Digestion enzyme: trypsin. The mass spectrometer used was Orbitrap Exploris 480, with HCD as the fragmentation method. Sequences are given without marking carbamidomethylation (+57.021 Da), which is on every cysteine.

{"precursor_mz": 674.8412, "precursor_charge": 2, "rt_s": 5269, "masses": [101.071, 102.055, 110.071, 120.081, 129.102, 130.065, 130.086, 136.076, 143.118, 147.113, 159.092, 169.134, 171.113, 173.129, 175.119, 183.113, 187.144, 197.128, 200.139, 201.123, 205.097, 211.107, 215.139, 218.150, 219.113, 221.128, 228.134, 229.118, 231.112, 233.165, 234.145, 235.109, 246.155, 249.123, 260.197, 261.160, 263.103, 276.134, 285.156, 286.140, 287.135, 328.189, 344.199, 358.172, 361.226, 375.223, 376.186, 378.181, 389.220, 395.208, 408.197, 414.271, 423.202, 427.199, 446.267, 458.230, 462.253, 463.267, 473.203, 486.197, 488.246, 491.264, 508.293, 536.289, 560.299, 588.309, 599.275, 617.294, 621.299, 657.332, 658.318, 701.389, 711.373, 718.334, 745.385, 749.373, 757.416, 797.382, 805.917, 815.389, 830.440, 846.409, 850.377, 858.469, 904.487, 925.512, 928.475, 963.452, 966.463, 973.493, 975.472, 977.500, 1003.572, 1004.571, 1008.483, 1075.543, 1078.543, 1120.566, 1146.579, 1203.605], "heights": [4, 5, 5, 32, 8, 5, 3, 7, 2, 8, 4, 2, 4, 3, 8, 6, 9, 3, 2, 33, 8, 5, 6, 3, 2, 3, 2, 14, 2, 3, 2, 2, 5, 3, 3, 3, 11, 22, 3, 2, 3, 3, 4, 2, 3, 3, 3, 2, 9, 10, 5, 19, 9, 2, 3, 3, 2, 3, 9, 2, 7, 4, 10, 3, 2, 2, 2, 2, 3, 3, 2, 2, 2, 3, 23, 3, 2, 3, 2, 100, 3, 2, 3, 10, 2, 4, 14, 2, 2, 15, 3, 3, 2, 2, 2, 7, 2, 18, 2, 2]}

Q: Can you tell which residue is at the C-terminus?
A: It is lysine (K).

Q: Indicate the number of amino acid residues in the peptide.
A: The peptide is 12 residues long.

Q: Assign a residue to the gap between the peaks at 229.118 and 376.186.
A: The separation is 147.068, consistent with phenylalanine (F) at residue mass 147.068.

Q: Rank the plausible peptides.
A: EVFDLANNADLK, probability 99%

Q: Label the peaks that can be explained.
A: [(201.123, "a2"), (120.081, "F immonium"), (745.385, "y7"), (1120.566, "y10"), (973.493, "y9"), (229.118, "b2"), (858.469, "y8"), (473.203, "b4-H2O"), (147.113, "y1"), (129.102, "y1-H2O"), (102.055, "a1"), (211.107, "b2-H2O"), (260.197, "y2"), (130.086, "y1-NH3"), (446.267, "y4"), (376.186, "b3"), (375.223, "y3"), (657.332, "b6-H2O"), (560.299, "y5"), (358.172, "b3-H2O")]
Likely co-fragmented peptide: FGAFLPTEPSER (2+, m/z 675.84): y1 175.119, b2 205.097, b3 276.134, b4 423.202, y4 488.246, b5 536.289, y6 718.334, y7 815.389, y8 928.475, y9 1075.543, y10 1146.579, y11 1203.605